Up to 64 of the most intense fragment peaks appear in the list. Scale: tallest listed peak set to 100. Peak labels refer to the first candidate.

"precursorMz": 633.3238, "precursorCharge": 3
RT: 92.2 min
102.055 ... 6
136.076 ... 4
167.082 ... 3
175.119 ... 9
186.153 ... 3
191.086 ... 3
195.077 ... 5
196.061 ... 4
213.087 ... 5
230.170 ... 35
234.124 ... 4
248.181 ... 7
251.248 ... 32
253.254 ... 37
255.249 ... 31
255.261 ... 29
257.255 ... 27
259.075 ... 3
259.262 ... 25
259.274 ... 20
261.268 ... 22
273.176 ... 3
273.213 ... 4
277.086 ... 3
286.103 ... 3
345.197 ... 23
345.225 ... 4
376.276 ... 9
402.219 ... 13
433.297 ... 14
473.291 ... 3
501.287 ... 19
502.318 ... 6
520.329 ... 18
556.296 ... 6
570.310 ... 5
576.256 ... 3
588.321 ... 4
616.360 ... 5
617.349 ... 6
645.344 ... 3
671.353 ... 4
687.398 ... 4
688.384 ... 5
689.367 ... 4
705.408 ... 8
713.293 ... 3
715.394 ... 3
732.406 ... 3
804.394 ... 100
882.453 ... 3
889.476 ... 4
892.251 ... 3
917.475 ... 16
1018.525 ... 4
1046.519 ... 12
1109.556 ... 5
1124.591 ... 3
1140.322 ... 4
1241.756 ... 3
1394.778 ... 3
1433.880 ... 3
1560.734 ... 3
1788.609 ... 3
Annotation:
* 376.276 = y1
* 433.297 = y2
* 520.329 = y3
* 705.408 = y5
* 345.197 = b1
* 402.219 = b2
* 501.287 = b3
* 588.321 = b4
* 689.367 = b5
* 804.394 = b6
* 917.475 = b7
* 1046.519 = b8
* 502.318 = y3-18
* 616.360 = y4-18
* 617.349 = y4-17
* 687.398 = y5-18
* 688.384 = y5-17
* 570.310 = b4-18
* 671.353 = b5-18
* 473.291 = a3
* 889.476 = a7
* 1018.525 = a8
* 259.075 = int(EM(ox)-18)
* 277.086 = int(EM(ox))
* 102.055 = immonium E
* 230.170 = intact tag
Sequence: (tmt)-N(deam)GVSTDIEM(ox)ANSGK(tmt)
Conf.: 99%
Lower-ranked matches: none
Theoretical neutral mass: 1896.9505 Da | Share of listed intensity explained: 50% | Bonds covered: 12 of 13 | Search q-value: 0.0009 | Organism: Mytilus galloprovincialis | Residues whose order the peaks leave open: A10-N11

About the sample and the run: Sample from Mytilus galloprovincialis. Recorded for this sample: material: oocytes; multiplexed conditions: seawater control, DMSO 1.5 M, ethylene glycol 1.5 M, each cryoprotectant with flash freezing or monitored slow freezing; fraction: 2. Enzyme: trypsin. Recorded on LTQ Orbitrap Elite.